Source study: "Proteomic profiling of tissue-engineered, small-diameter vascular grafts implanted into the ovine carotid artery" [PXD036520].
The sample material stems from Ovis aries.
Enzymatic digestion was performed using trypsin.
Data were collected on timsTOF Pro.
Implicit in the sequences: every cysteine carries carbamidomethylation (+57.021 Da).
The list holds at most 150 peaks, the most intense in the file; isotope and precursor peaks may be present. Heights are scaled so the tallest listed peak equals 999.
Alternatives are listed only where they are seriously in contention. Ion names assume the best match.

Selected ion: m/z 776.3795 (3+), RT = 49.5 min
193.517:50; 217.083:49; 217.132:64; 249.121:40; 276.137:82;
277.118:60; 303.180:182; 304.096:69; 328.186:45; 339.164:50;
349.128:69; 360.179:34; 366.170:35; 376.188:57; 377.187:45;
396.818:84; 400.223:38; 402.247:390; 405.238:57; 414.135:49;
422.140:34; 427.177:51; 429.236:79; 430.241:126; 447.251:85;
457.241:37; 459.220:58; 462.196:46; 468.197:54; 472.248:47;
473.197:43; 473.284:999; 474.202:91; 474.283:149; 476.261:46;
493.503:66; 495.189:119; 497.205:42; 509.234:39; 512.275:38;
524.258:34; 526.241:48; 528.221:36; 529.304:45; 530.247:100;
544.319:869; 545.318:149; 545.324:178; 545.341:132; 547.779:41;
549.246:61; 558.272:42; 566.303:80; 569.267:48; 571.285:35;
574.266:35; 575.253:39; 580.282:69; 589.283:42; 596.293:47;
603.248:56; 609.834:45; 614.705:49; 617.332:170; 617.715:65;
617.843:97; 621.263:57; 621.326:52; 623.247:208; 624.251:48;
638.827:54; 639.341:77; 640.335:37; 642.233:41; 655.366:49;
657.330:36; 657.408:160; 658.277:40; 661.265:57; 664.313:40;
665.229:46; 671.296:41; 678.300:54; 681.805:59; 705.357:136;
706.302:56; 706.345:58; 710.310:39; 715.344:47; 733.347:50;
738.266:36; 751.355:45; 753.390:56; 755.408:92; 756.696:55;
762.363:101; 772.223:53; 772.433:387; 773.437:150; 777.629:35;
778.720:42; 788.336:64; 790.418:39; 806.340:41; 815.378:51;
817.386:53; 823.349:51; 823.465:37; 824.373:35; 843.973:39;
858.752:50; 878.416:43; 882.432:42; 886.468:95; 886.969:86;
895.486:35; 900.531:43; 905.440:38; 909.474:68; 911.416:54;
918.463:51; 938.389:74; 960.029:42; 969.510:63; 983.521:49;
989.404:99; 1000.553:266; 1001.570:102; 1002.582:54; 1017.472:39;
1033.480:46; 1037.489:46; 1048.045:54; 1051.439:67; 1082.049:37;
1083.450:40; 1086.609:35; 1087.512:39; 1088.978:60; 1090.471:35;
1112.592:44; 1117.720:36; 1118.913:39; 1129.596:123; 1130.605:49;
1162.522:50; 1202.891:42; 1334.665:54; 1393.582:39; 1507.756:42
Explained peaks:
303.180 y2 +QR
402.247 y3 +V
473.284 y4 +A
544.319 y5 +A
657.408 y6 +L
772.433 y7 +D
1000.553 y9 +GK[+43.0058]
1129.596 y10 +E
638.827 y11(2+) +F
217.083 b2 +TD
495.189 b4 +MF
623.247 b5 +Q
938.389 b8 +TVD
755.408 y7-17
983.521 y9-17
806.340 b7-17
1033.480 b9-18
277.118 internal FE
328.186 internal VDL
376.188 internal DLF
429.236 internal TVDL
457.241 internal GK[+43.0058]DL
473.197 internal EGK[+43.0058]D
545.318 y5 isotope
545.324 y5 isotope
624.251 b5 isotope
773.437 y7 isotope
1130.605 y10 isotope
Leading candidate: TDMFQTVDLFEGK[+43.0058]DLAAVQR (fairly high)
Mods: carbamylation on K13; Molecular formula: C101H159N27O34S; Intensity explained: 42%